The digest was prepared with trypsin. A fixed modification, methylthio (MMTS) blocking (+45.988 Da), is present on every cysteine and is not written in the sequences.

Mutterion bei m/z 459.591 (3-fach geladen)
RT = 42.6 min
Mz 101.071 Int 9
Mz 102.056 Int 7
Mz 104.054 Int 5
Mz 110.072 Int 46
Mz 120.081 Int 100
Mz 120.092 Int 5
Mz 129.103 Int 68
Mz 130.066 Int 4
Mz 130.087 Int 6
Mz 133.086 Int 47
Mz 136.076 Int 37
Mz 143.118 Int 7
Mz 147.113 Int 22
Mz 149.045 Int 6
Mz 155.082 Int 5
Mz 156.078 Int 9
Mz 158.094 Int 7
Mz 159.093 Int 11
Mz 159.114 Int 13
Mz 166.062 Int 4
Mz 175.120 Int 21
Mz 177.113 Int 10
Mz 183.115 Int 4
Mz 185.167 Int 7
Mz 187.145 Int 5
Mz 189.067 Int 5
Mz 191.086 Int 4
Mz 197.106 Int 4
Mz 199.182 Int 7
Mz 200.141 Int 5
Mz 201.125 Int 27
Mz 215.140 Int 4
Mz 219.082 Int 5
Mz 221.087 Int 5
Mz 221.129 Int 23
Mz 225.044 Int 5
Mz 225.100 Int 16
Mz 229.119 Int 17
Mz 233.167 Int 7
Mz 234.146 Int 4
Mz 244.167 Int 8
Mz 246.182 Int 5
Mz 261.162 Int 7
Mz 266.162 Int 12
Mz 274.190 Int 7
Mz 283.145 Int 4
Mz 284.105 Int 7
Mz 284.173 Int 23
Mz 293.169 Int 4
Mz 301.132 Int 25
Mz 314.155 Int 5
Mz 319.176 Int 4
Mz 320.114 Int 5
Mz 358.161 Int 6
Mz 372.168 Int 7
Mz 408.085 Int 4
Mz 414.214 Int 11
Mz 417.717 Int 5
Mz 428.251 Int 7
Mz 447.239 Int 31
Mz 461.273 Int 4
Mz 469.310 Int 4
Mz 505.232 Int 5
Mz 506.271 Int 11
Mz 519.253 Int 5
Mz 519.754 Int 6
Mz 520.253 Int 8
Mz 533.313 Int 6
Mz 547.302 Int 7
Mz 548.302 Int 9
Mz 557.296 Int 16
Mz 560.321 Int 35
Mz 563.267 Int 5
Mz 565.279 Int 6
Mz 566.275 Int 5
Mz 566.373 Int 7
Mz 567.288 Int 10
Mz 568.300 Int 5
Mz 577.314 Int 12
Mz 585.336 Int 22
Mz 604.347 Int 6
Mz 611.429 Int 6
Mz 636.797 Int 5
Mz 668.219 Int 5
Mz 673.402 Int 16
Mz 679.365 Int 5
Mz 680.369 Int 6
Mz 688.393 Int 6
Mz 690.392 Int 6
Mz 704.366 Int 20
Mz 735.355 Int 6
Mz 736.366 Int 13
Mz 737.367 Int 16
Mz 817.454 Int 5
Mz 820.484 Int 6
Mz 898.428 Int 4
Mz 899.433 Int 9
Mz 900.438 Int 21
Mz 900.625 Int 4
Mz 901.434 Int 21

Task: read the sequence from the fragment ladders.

The precursor ion (m/z 459.591, charge 3+) has a neutral mass of 1375.751 Da.

y fragments, read from the C-terminus, starting with one water and one proton (19.018):
y1 147.113: +128.095 = K
y2 284.173: +137.060 = H
y3 447.239: +163.066 = Y
y4 560.321: +113.082 = L/I
y5 673.402: +113.081 = L/I
y6 820.484: +147.082 = F
What is left from the last y ion to MH+: 556.27 = residues left unassigned

The b series goes from the N-terminus, and its starting value is a proton (1.007):
b2 200.141: +199.134 = maybe A + K; order not shown
b4 428.251: +228.110 = maybe D + L/I, or E + V, or M + P; order not shown
b5 557.296: +129.045 = E
b6 704.366: +147.070 = F
b7 817.454: +113.088 = L/I

Sequence with mass gaps: [199.134][228.110]EFLLYHK. I and L are not distinguished.

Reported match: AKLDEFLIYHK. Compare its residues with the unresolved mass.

AK accounts for the 199.134 gap (calc. 199.132).
LD accounts for the 228.110 gap (calc. 228.111).
The peptide's calculated mass is 1375.750 Da.

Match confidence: very strong, 99%
Peak labels: y1 +K (147.113); y2 +H (284.173); y3 +Y (447.239); y4 +I (560.321); y5 +L (673.402); y6 +F (820.484); b2 +AK (200.141); b4 +LD (428.251); b5 +E (557.296); b6 +F (704.366); b7 +L (817.454); b9^2 +IY (547.302); y1-H2O (129.103); y1-NH3 (130.087); y2-H2O (266.162); b2-NH3 (183.115); int. LDE (358.161); int. IYH (414.214); int. LDEF (505.232); Imm-E (102.056); Imm-H (110.072); Imm-F (120.081); Imm-Y (136.076)